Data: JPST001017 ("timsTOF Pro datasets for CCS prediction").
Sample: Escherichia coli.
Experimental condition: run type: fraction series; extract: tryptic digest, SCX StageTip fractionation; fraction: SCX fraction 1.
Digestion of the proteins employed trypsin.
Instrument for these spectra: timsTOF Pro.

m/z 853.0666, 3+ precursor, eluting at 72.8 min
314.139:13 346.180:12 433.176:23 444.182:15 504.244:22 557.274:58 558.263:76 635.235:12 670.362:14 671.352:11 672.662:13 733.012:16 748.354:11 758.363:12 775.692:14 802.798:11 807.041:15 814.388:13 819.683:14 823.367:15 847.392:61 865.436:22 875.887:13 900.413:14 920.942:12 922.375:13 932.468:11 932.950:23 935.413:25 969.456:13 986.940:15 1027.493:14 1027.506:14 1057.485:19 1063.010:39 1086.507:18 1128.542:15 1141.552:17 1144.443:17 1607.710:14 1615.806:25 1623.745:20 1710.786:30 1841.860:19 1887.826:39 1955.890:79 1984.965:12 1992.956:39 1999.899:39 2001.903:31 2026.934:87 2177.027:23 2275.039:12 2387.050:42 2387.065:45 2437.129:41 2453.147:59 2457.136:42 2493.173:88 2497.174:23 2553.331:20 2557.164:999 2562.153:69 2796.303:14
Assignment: VADM[+15.9949]VANFAHEIDTYGHIPNGNR
Assignment confidence: probable
Molecular formula: C110H165N33O36S; Monoisotopic mass: 2556.1816 Da; Precursor mass error: -1.4 ppm; Species: Escherichia coli; Observed mass: 2556.178 Da; Residues the ladder does not order: V1-A2, D3-M4, V5-N7, F8-A9, H10-D13, P19-N20, G21-R23
Fragment ions:
- y3, 346.180
- b4, 433.176
- y5, 557.274
- y6, 670.362
- b15 2+, 847.392
- b16 2+, 875.887
- y16 2+, 920.942
- b9, 935.413
- y17-NH3 2+, 969.456
- y9, 1027.506
- y19 2+, 1063.010
- y10, 1128.542
- b17, 1887.826
- y21, 2387.065
- p, 2557.164